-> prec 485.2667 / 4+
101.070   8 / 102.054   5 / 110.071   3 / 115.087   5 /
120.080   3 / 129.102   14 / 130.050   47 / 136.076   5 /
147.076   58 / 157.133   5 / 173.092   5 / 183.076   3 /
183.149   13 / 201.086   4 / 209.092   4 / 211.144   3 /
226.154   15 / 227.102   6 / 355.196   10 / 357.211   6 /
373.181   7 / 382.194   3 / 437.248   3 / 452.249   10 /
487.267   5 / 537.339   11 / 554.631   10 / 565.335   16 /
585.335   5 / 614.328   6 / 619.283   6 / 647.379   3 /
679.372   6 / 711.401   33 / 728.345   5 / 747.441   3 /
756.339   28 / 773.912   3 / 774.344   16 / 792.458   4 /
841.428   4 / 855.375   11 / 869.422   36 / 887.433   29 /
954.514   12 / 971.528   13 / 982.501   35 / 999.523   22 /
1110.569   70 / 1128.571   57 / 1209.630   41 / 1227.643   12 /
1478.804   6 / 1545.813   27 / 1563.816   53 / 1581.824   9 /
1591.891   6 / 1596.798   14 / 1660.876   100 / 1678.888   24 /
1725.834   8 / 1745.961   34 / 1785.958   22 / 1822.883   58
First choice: EAADHLHLIQVPKEPIQ - 99%
Formula: C87H140N24O26
Calculated mass: 1937.0371 Da
Precursor error: +0.3 ppm
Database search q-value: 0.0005
Precursor neutral mass: 1937.038 Da
Residues the ladder does not order: E1-A2, A3-H7, I9-Q10, P12-E14
Identified fragments:
Imm-Q 101.07
a1 102.05
Imm-H 110.07
y1-17 130.05
y1 147.08
a2 173.09
b2-18 183.08
int(PI-28) 183.15
b2 201.09
int(EP-18) 209.09
int(PI) 211.14
int(PK) 226.15
int(EP) 227.10
int(PKE) 355.20
y3 357.21
int(PKEP) 452.25
int(PKEPI) 565.34
b11(2+) 614.33
b6-18 619.28
y6 711.40
b7-18 756.34
b7 774.34
y7-18 792.46
b8-18 869.42
b8 887.43
b9-18 982.50
b10-18 1110.57
b10 1128.57
b11-18 1209.63
b11 1227.64
b14-18 1563.82
b14 1581.82
b15-18 1660.88
b15 1678.89

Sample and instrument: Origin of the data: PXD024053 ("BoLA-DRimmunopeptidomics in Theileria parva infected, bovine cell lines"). Sampled organism(s): Bos taurus. No enzymatic digestion preceded the measurement of these peptides.